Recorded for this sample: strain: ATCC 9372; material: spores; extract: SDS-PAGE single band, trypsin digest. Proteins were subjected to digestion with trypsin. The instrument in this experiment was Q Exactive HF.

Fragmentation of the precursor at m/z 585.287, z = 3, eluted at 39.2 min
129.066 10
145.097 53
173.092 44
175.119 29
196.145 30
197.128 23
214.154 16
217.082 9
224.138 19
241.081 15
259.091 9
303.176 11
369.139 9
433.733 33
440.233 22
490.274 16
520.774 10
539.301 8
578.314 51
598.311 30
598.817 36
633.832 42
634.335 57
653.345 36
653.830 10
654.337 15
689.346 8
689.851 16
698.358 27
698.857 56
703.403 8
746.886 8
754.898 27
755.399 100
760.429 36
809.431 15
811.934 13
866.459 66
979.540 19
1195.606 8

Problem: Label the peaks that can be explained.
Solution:
175.12 y1
303.18 y2
440.23 y3
539.30 y4
653.35 y5
809.43 y7
866.46 y8
433.73 y8 2+
979.54 y9
490.27 y9 2+
1195.61 y11
598.31 y11 2+
173.09 b2
653.83 y12-NH3 2+
145.10 a2
598.82 y11 2+ M+1
654.34 y12-NH3 2+ M+1

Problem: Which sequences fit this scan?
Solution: TAEEQSEIGGVNVHQR, confident

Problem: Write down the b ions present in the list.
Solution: b2.

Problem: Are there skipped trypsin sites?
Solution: Count: 0.

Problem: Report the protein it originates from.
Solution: Tetratricopeptide repeat protein (BATR1942_09165, A0ABM5LXW7), residues 161 to 176.